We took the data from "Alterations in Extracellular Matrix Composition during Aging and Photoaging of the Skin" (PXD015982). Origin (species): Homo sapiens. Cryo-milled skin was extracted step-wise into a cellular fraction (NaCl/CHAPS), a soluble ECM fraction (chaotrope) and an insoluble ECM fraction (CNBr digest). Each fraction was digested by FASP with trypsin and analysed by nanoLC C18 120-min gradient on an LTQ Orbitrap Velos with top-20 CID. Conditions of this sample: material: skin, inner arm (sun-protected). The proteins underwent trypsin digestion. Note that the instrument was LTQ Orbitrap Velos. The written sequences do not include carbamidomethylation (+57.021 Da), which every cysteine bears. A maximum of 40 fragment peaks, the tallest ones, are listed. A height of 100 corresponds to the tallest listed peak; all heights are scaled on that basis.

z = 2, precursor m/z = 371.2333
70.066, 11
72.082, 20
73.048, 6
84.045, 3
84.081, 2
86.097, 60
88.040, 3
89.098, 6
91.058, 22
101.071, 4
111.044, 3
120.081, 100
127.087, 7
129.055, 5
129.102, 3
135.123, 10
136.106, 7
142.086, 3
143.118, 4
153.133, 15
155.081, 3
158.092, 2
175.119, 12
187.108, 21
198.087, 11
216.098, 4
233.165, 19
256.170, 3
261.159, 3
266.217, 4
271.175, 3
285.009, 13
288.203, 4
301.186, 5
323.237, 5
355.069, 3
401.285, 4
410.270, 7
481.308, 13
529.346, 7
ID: FLALGSK[Label:13C(6)] (20%); alternatively FIALGSK[Label:13C(6)] (20%)
I/L variants: identical fragment masses.
Precursor neutral mass: 740.452 Da
Fragment matches for the leading candidate:
86.097	Imm-L/I
120.081	Imm-F
135.123	y1-H2O
136.106	y1-NH3
153.133	y1
233.165	a2
261.159	b2
410.270	y4
481.308	y5